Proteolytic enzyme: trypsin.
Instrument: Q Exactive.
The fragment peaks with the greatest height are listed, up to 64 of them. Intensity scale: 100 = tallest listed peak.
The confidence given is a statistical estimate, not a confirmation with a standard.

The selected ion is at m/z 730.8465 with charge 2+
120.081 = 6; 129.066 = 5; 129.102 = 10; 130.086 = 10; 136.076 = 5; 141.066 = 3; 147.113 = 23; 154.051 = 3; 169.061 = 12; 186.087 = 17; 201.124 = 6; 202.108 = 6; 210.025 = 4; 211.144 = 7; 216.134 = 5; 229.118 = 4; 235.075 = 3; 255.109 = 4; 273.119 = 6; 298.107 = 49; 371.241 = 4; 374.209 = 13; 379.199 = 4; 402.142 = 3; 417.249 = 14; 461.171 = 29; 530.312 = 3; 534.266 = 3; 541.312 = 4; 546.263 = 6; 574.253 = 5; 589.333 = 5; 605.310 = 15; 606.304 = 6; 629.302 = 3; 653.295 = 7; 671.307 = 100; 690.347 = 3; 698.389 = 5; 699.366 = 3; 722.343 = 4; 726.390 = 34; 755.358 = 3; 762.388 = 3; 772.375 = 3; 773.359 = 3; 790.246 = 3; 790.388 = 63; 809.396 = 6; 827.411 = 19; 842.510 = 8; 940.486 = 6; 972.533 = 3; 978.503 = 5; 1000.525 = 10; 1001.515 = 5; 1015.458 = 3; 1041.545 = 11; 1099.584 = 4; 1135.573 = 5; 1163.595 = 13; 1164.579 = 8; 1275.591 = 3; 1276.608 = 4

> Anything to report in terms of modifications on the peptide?
Yes, it bears oxidation on M4 and trioxidation on C11.

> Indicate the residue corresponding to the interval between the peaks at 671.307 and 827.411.
The step is 156.104; arginine (R) has residue mass 156.101 and matches it.

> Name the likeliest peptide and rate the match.
GQSM(+15.99)TLRPLYC(+47.98)K
Estimated confidence: fairly high, 90%
Next best: -

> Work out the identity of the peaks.
671.307  y(5)
790.388  b(7)
298.107  y(2)
726.390  b(7)-CH4SO
461.171  y(3)
147.113  y(1)
827.411  y(6)
186.087  b(2)
1163.595  b(10)
374.209  internal PLY
169.061  b(2)-NH3
1041.545  y(8)
1000.525  b(9)
130.086  y(1)-NH3
129.102  y(1)-H2O
211.144  internal PL
273.119  b(3)
940.486  y(7)
136.076  Imm-Y
574.253  y(4)
1099.584  b(10)-CH4SO
722.343  precursor-NH3^2
255.109  b(3)-H2O
371.241  internal TLR
972.533  a(9)
773.359  b(7)-NH3
772.375  b(7)-H2O
235.075  internal SM(+15.99)
402.142  b(4)-H2O
1275.591  y(10)
530.312  internal RPLY
762.388  a(7)
629.302  y(10)-H2O^2

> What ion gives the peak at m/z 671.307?
m/z 671.307 corresponds to y(5), i.e. the last 5 residues (PLYCK), charge 1+.

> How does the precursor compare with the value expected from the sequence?
Calculation gives m/z 730.8472, hence an error of -1.0 ppm.